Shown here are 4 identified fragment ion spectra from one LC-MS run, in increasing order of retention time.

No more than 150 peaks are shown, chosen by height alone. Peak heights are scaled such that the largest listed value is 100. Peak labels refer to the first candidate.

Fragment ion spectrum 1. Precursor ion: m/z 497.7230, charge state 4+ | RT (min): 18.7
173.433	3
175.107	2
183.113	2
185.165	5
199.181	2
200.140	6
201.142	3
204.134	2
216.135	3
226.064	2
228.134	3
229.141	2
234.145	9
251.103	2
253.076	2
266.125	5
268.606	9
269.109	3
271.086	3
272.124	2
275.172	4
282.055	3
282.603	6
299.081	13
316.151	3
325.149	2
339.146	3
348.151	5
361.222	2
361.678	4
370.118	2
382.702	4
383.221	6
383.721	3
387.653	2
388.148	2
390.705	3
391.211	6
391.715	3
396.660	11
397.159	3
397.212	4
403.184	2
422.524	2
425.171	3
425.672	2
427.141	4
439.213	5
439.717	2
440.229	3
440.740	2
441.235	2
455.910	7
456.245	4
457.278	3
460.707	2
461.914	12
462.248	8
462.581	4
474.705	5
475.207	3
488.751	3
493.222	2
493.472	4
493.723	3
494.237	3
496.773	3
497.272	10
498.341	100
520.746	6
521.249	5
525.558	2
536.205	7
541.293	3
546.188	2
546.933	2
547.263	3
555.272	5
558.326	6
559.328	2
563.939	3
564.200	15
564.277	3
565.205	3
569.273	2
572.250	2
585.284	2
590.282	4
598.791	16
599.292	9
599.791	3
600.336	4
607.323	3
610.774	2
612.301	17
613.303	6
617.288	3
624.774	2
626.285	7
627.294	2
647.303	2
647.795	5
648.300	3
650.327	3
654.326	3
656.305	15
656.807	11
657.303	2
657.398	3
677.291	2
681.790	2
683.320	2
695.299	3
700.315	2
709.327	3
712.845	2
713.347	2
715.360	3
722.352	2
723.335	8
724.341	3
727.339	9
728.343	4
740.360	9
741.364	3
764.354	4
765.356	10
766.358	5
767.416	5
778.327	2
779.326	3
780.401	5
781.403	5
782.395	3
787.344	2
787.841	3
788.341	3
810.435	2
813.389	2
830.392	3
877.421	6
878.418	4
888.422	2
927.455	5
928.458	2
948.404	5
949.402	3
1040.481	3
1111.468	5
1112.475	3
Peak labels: y6+ (612.30) | y11++ (598.79) | b5+ (564.20) | y12++ (656.31) | b2+ (299.08) | y12++ M+1 (656.81) | b7++ (396.66) | y11++ M+1 (599.29) | y2+ (234.15) | y7+ (740.36) | y7-NH3+ (723.34) | a5+ (536.21) | b5++ (282.60) | y6+ M+1 (613.30) | y9++ (520.75) | y8+ (877.42) | b9+ (948.40) | y9++ M+1 (521.25) | internal HQ (266.13) | b10+ (1111.47) | y8++ (439.21) | b9++ (474.71) | y12-NH3++ (647.80) | y11-NH3++ (590.28) | y7-H2O++ (361.68) | y8+ M+1 (878.42) | precursor-NH3++++ (493.47) | b4+ (427.14) | y3+ (397.21) | b15-H2O++ M+1 (787.84) | y16+++ (563.94) | b10+ M+1 (1112.48) | b8++ (425.17) | y12-NH3++ M+1 (648.30) | b5+ M+1 (565.21) | a2+ (271.09) | b7++ M+1 (397.16) | precursor-NH3++++ M+1 (493.72) | b9++ M+1 (475.21) | b6++ (339.15) | b15-H2O++ M+2 (788.34) | y9+ (1040.48) | y7-NH3+ M+1 (724.34) | y11++ M+2 (599.79) | y2-H2O+ (216.14) | y16+++ M+1 (564.28) | y7+ M+1 (741.36) | b9+ M+1 (949.40) | y13++ M+1 (713.35) | b7-NH3++ (388.15) | y7-H2O+ (722.35) | y8++ M+1 (439.72) | y13++ (712.85) | b6+ (677.29) | b5-H2O+ (546.19) | y12++ M+2 (657.30) | b3+ (370.12) | internal N[+0.9840]GV (272.12) | y12-H2O++ (647.30) | internal HAGH (403.18) | b15-H2O++ (787.34) | b7-H2O++ (387.65) | internal YS (251.10) | precursor-H2O++++ (493.22) | b8++ M+1 (425.67)
Assignment: C[+58.0055]HAGHLN[+0.9840]GVYHQGGTYSK
Match probability: 90%

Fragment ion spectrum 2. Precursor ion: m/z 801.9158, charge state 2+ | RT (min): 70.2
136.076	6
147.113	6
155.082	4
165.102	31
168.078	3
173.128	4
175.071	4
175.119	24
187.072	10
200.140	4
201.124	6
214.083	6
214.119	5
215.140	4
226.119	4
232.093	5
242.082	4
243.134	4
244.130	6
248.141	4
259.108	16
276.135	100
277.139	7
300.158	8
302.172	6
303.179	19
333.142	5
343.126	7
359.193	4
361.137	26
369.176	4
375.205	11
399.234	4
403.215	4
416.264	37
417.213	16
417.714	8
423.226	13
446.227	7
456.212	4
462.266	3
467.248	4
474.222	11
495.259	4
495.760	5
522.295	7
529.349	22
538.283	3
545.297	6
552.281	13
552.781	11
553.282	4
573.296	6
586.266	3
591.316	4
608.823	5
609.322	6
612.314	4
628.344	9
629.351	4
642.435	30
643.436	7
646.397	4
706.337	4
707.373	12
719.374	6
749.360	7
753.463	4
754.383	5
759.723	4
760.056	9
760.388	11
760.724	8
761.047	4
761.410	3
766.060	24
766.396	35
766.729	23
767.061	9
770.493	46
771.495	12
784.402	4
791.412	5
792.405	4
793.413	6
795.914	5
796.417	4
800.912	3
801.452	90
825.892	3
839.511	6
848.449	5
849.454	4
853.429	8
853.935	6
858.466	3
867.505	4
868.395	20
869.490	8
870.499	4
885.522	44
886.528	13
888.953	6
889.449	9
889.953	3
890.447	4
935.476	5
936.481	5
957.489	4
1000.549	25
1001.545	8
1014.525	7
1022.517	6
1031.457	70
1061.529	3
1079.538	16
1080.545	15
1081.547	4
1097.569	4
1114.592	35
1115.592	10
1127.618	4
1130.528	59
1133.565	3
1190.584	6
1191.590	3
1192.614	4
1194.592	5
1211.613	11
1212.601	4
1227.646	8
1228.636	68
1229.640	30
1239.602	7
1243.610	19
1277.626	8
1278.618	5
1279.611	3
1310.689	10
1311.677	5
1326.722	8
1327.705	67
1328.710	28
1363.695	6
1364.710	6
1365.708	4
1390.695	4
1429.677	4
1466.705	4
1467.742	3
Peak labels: b2+ (276.14) | y10+ (1228.64) | y11+ (1327.71) | y6+ (770.49) | y7+ (885.52) | y3+ (416.26) | y9+ (1114.59) | y5+ (642.44) | y10+ M+1 (1229.64) | y11+ M+1 (1328.71) | y8+ (1000.55) | y1+ (175.12) | y4+ (529.35) | y2+ (303.18) | b2-NH3+ (259.11) | y7+ M+1 (886.53) | y6+ M+1 (771.50) | y10-NH3+ (1211.61) | b3+ (375.21) | y9+ M+1 (1115.59) | y11-NH3+ (1310.69) | y8+ M+1 (1001.55) | b2+ M+1 (277.14) | y5+ M+1 (643.44) | precursor-NH3++ (793.41) | y12-H2O++ (719.37) | y11-NH3+ M+1 (1311.68) | internal VN (214.12) | y10-NH3+ M+1 (1212.60) | y6-NH3+ (753.46) | y9-NH3+ (1097.57) | a2+ (248.14) | y3-NH3+ (399.23) | b5-NH3+ (586.27)
Assignment: FQVNNDN[Deamidated]QLLLQR
Match probability: 99%

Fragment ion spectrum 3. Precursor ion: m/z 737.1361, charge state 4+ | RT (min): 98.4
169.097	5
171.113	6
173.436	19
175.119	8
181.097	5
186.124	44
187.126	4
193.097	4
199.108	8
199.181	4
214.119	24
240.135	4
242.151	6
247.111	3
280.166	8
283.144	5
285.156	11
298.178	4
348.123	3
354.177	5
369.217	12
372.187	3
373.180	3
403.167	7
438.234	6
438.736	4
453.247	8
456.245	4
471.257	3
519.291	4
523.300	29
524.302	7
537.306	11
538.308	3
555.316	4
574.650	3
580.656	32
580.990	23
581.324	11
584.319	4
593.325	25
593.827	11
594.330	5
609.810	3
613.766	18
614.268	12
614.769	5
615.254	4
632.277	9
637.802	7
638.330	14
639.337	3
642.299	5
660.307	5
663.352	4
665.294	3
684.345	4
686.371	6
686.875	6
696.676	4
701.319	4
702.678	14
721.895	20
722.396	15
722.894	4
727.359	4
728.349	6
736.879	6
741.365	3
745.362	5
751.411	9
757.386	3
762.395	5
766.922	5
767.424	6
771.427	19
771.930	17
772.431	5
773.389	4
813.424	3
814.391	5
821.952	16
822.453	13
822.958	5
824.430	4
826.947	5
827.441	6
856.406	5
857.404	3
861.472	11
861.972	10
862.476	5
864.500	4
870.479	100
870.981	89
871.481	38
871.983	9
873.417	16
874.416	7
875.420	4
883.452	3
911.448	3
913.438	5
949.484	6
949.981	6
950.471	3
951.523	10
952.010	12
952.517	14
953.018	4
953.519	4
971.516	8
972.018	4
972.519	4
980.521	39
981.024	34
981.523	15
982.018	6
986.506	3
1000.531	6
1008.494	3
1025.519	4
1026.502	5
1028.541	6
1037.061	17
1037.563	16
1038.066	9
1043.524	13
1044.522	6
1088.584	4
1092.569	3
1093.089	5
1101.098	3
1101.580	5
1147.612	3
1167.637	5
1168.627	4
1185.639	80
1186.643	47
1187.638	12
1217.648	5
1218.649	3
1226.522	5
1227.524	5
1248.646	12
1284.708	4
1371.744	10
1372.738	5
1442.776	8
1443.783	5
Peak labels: y16++ (870.48) | y16++ M+1 (870.98) | y10+ (1185.64) | y10+ M+1 (1186.64) | a2+ (186.12) | y18++ (980.52) | y16++ M+2 (871.48) | y18++ M+1 (981.02) | y16+++ (580.66) | y4+ (523.30) | y10++ (593.33) | b2+ (214.12) | y16+++ M+1 (580.99) | y13++ (721.90) | y14++ (771.43) | y14++ M+1 (771.93) | y19++ (1037.06) | y15++ (821.95) | b8+ (873.42) | y19++ M+1 (1037.56) | y13++ M+1 (722.40) | y18++ M+2 (981.52) | y17++ M+1 (952.52) | y5+ (638.33) | b10+ (1043.52) | y15++ M+1 (822.45) | y10+ M+2 (1187.64) | y17++ (952.01) | internal PTVA (369.22) | y10++ M+1 (593.83) | y16+++ M+2 (581.32) | b3+ (285.16) | y16-H2O++ (861.47) | y12+ (1371.74) | y8+ (951.52) | y16-H2O++ M+1 (861.97) | y16++ M+3 (871.98) | b6+ (632.28) | y19++ M+2 (1038.07) | y6+ (751.41) | b5-H2O+ (453.25) | internal PT (199.11) | internal PTV-H2O (280.17) | y18-H2O++ (971.52) | y1+ (175.12) | y13+ (1442.78) | b8+ M+1 (874.42) | internal C[+58.0055]LQ (403.17) | y4+ M+1 (524.30) | y12++ (686.37) | internal VA (171.11) | internal LQ (242.15) | b10+ M+1 (1044.52) | y19-NH3++ (1028.54) | y12++ M+1 (686.88) | y18++ M+3 (982.02) | y14++ M+2 (772.43) | b7+ (745.36) | y16-H2O++ M+2 (862.48) | b10-NH3+ (1026.50) | y20-NH3++ M+1 (1093.09) | b4-H2O+ (354.18) | y13+ M+1 (1443.78) | y12+ M+1 (1372.74) | y10-H2O+ (1167.64) | internal PT-H2O (181.10) | y10++ M+2 (594.33) | y15++ M+2 (822.96) | internal PTV (298.18) | y18-H2O++ M+1 (972.02) | y9+ (1088.58) | y11+ (1284.71) | y17++ M+2 (953.02) | b10-H2O+ (1025.52) | y7+ (864.50) | internal PHSIIN[+0.9840] (663.35) | y17++ M+3 (953.52) | y10-H2O+ M+1 (1168.63) | y10-H2O++ (584.32) | y13++ M+2 (722.89) | internal PTVASV (555.32) | internal PTVAS (456.25) | y18-H2O++ M+2 (972.52) | b8+ M+2 (875.42) | a2+ M+1 (187.13) | y5+ M+1 (639.34) | internal SVC[+58.0055] (348.12) | y20++ (1101.10) | b4+ (372.19) | b9+ (986.51) | y20-NH3++ (1092.57) | b5+ (471.26)
Assignment: NVASVC[+58.0055]LQIGYPTVASVPHSIIN[+0.9840]GYKR
Match probability: 90%

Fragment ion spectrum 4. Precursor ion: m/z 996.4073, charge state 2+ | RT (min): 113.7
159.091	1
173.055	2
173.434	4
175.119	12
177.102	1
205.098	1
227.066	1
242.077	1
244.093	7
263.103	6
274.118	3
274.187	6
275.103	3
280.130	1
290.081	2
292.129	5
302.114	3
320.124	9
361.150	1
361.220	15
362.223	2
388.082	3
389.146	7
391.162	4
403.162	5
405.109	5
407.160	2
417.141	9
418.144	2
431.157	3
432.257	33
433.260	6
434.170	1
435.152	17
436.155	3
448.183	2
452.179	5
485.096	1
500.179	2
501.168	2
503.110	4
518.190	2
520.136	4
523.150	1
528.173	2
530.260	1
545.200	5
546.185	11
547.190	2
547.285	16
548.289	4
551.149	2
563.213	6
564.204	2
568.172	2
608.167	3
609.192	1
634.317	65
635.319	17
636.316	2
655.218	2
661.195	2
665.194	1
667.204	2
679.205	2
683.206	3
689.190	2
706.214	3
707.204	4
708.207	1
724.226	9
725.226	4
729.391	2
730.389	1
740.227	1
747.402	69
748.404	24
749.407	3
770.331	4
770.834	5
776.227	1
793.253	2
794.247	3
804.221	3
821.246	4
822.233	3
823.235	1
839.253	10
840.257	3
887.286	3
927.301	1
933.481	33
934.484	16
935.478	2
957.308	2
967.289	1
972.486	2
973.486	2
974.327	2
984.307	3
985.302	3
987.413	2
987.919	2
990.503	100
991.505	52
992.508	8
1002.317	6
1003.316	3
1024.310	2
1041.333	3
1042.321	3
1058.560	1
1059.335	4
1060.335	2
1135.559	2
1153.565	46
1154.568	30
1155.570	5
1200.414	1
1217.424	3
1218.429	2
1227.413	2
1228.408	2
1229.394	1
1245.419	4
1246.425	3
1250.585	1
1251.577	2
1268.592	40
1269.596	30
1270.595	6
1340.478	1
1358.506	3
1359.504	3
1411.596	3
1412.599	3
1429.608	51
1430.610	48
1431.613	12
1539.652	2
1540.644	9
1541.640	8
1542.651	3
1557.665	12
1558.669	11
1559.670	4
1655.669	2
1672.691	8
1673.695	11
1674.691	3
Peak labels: y9+ (990.50) | y7+ (747.40) | y6+ (634.32) | y9+ M+1 (991.51) | y12+ (1429.61) | y12+ M+1 (1430.61) | y10+ (1153.57) | y11+ (1268.59) | y4+ (432.26) | y8+ (933.48) | y11+ M+1 (1269.60) | y10+ M+1 (1154.57) | y7+ M+1 (748.40) | y6+ M+1 (635.32) | b4+ (435.15) | y5+ (547.29) | y8+ M+1 (934.48) | y3+ (361.22) | y1+ (175.12) | y12+ M+2 (1431.61) | y13+ (1557.67) | y13+ M+1 (1558.67) | b5-NH3+ (546.19) | y14+ M+1 (1673.70) | b7+ (839.25) | b4-H2O+ (417.14) | y13-NH3+ (1540.64) | b6+ (724.23) | b3+ (320.12) | y14+ (1672.69) | y9+ M+2 (992.51) | y13-NH3+ M+1 (1541.64) | internal DQ (244.09) | y11+ M+2 (1270.60) | b5+ (563.21) | internal FD (263.10) | b8+ (1002.32) | y2+ (274.19) | y4+ M+1 (433.26) | a3+ (292.13) | y10+ M+2 (1155.57) | internal DQC[+58.0055] (405.11) | b5-H2O+ (545.20) | y13-H2O++ M+1 (770.83) | internal DQC[+58.0055]D (520.14) | b10+ (1245.42) | b6-NH3+ (707.20) | b7-H2O+ (821.25) | b9+ (1059.34) | internal FDQ (391.16) | y13-H2O++ (770.33) | y5+ M+1 (548.29) | b6+ M+1 (725.23) | y13+ M+2 (1559.67) | b9-H2O+ (1041.33) | b3-H2O+ (302.11) | y12-H2O+ (1411.60) | b7+ M+1 (840.26) | b6-H2O+ (706.21) | b8-H2O+ (984.31) | b8+ M+1 (1003.32) | b4+ M+1 (436.16) | y12-H2O+ M+1 (1412.60) | b11+ (1358.51) | y14+ M+2 (1674.69) | y7+ M+2 (749.41) | b9-NH3+ (1042.32) | b10+ M+1 (1246.43) | a10+ (1217.42) | b7-NH3+ (822.23) | b8-H2O+ M+1 (985.30) | b11+ M+1 (1359.50) | y13-NH3+ M+2 (1542.65) | y13-H2O+ (1539.65) | a8+ (974.33) | y7-H2O+ (729.39) | a4+ (407.16) | y8+ M+2 (935.48) | b9+ M+1 (1060.34) | b10-H2O+ (1227.41) | b10-H2O+ M+1 (1228.41) | a10+ M+1 (1218.43) | y3+ M+1 (362.22) | b5-NH3+ M+1 (547.19) | b2+ (173.06) | internal GFDQ (448.18) | y6+ M+2 (636.32) | precursor-H2O++ M+1 (987.92) | y9-H2O+ (972.49) | precursor-H2O++ (987.41) | y10-H2O+ (1135.56) | internal QC[+58.0055] (290.08) | b4-H2O+ M+1 (418.14) | y11-NH3+ (1251.58) | internal QC[+58.0055]DY (568.17) | y14-NH3+ (1655.67) | immonium W (159.09) | y7-H2O+ M+1 (730.39) | b6-NH3+ M+1 (708.21) | y11-H2O+ (1250.59) | b10-H2O+ M+2 (1229.39) | internal GF-CO (177.10) | y5-NH3+ (530.26) | internal GF (205.10) | b7-NH3+ M+1 (823.24)
Assignment: N[+0.9840]GFDQC[+58.0055]DYGWLSDASVR
Match probability: 90%

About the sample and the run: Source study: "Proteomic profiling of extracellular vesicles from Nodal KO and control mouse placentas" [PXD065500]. This sample is of Mus musculus origin. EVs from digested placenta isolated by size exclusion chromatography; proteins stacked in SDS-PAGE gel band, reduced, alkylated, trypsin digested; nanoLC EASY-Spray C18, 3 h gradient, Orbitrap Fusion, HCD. Digestion: trypsin. Instrument used: Orbitrap Fusion.